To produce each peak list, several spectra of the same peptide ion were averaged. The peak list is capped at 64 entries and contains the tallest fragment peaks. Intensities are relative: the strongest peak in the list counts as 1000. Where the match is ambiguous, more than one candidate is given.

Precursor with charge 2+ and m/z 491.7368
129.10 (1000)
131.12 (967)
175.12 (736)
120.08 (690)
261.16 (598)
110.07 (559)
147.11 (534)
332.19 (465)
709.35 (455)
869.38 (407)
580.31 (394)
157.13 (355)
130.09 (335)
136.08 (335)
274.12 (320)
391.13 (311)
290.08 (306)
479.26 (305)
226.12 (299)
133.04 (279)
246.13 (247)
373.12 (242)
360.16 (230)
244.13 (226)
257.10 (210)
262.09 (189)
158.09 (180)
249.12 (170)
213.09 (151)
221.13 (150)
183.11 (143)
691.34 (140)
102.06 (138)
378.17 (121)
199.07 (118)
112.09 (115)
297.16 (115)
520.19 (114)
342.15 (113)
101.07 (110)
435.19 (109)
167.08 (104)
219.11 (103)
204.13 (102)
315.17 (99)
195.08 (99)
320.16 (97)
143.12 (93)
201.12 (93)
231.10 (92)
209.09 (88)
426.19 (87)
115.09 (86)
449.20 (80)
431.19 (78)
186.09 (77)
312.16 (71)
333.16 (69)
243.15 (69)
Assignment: LC(+57.02)ETFANK
Estimated confidence: very strong, 99%
Chemical formula: C42H67N11O14S
Theoretical neutral mass: 981.4590 Da
Backbone bonds with an ion: 7 of 7
Protein match: Quinoprotein glucose dehydrogenase (gcd, P15877)
Residues the ladder does not order: none
Peaks accounted for:
y1 147.11
y2 261.16
y3 332.19
y4 479.26
y5 580.31
y6 709.35
y7 869.38
y7++ 435.19
b2 274.12
y1-H2O 129.10
y1-NH3 130.09
y2-H2O 243.15
y2-NH3 244.13
y3-NH3 315.17
y6-H2O 691.34
y7-H2O++ 426.19
a2 246.13
int(TFA) 320.16
int(FAN) 333.16
int(ETF-H2O) 360.16
int(C(+57.02)ET-H2O) 373.12
int(ETF) 378.17
int(C(+57.02)ET) 391.13
int(ETFA) 449.20
immonium E 102.06
immonium F 120.08
immonium C(cam) 133.04

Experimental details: Organism: Escherichia coli. Fragmentation technique: HCD.